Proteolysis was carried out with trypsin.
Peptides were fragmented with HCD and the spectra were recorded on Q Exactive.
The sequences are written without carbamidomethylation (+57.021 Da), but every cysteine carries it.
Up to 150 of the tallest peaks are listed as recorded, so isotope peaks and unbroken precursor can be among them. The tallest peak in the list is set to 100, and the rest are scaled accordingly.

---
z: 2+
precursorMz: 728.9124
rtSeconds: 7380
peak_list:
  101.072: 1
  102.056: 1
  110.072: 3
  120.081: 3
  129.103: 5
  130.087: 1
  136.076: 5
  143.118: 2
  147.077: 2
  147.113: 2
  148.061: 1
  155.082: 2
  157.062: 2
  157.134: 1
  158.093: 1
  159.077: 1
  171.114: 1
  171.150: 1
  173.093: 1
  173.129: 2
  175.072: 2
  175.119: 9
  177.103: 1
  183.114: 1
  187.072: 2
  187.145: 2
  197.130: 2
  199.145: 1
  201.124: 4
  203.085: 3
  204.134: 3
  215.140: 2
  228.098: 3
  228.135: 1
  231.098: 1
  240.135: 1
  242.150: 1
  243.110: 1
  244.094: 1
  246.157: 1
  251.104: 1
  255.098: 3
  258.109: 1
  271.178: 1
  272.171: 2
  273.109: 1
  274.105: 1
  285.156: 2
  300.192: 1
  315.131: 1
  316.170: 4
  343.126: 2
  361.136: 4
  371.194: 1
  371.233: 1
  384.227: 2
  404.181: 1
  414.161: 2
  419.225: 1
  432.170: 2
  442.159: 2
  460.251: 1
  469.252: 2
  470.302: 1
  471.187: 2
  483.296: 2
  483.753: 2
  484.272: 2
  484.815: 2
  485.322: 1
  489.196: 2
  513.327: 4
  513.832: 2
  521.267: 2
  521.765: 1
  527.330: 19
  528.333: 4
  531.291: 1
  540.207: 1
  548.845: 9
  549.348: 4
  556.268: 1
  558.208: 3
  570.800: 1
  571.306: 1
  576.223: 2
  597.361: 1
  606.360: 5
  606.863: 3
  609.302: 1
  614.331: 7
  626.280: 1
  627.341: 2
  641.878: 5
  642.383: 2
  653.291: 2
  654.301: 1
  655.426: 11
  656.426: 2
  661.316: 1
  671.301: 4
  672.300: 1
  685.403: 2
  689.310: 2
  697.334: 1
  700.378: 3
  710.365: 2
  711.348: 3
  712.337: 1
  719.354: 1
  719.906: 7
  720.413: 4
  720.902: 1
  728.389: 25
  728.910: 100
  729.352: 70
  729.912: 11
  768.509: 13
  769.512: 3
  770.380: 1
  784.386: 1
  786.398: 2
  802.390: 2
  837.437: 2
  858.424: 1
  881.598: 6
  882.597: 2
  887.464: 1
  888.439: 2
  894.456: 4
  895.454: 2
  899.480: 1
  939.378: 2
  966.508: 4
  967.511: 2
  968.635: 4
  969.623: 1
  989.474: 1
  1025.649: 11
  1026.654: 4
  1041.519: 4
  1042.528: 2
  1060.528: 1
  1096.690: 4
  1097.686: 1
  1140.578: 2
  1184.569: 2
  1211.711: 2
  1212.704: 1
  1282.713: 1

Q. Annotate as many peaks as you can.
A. 175.119 -> y1 +R; 246.157 -> y2 +A; 527.330 -> y5 +PAL; 655.426 -> y6 +K; 768.509 -> y7 +L; 881.598 -> y8 +L; 968.635 -> y9 +S; 484.815 -> y9++; 1025.649 -> y10 +G; 513.327 -> y10++; 1096.690 -> y11 +A; 548.845 -> y11++; 1211.711 -> y12 +D; 606.360 -> y12++; 641.878 -> y13++ +A; 685.403 -> y14++ +S; 175.072 -> b2 +SS; 361.136 -> b4 +AD; 432.170 -> b5 +A; 489.196 -> b6 +G; 576.223 -> b7 +S; 689.310 -> b8 +L; 802.390 -> b9 +L; 1282.713 -> b14; 158.093 -> y1-NH3; 597.361 -> y12-H2O++; 157.062 -> b2-H2O; 228.098 -> b3-H2O; 343.126 -> b4-H2O; 414.161 -> b5-H2O; 471.187 -> b6-H2O; 671.301 -> b8-H2O; 784.386 -> b9-H2O; 147.077 -> a2; 404.181 -> a5; 661.316 -> a8; 719.906 -> parent-H2O++; 728.910 -> parent++; 159.077 -> internal-SA; 173.129 -> internal-SL-CO; 183.114 -> internal-SL-H2O; 187.072 -> internal-AD; 201.124 -> internal-SL; 244.094 -> internal-DAG; 258.109 -> internal-ADA; 274.105 -> internal-SAD; 315.131 -> internal-ADAG; 513.832 -> y10++ M+1; 528.333 -> y5 M+1; 549.348 -> y11++ M+1; 606.863 -> y12++ M+1; 642.383 -> y13++ M+1; 656.426 -> y6 M+1; 672.300 -> b8-H2O M+1; 720.413 -> parent-H2O++ M+1; 769.512 -> y7 M+1; 882.597 -> y8 M+1; 1026.654 -> y10 M+1; 1097.686 -> y11 M+1; 1212.704 -> y12 M+1

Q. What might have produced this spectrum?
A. SSADAGSLLKPALAR
Estimated confidence: 0.99

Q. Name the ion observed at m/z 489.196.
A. m/z 489.196 is assigned as b6, that is, the first 6 residues (SSADAG), charge 1+.

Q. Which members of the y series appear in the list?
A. y1, y2, y5, y6, y7, y8, y9, y10, y11, y12, y13 and y14.

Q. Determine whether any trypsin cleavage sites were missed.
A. Missed sites: 0.